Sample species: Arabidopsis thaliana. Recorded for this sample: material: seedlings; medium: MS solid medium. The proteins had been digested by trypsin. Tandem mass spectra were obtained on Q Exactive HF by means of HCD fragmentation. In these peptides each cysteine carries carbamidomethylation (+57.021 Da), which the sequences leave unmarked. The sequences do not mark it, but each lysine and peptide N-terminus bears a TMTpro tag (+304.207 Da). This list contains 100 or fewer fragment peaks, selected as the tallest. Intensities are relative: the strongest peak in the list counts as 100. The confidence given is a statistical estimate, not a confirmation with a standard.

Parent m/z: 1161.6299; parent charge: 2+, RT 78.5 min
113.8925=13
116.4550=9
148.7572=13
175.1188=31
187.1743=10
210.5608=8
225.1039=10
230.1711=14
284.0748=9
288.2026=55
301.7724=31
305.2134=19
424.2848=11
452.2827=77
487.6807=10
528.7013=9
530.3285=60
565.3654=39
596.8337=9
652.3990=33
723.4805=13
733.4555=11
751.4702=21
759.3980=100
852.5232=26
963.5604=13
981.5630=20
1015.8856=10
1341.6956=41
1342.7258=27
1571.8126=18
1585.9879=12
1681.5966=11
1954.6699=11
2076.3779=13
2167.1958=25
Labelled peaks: 175.1188 is y1+ +R | 288.2026 is y2+ +I | 530.3285 is y4+ +LE | 759.3980 is y7+ +GGD | 1341.6956 is y13+ | 452.2827 is b1+ +F | 565.3654 is b2+ +L | 652.3990 is b3+ +S | 751.4702 is b4+ +V | 852.5232 is b5+ +T | 981.5630 is b6+ +E | 733.4555 is b4-H2O+ | 424.2848 is a1+ | 305.2134 is tag ion
Peptide: FLSVTEPSLLGDGGDLEIR, probability 99%
PTMs: only the fixed ones | Chemical formula: C97[13C]7H169N23[15N]2O34 | Precursor mass error: +0.6 ppm | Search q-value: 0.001 | Observed mass: 2321.245 Da | Residues the ladder does not order: P7-D12, G13-D15, L16-E17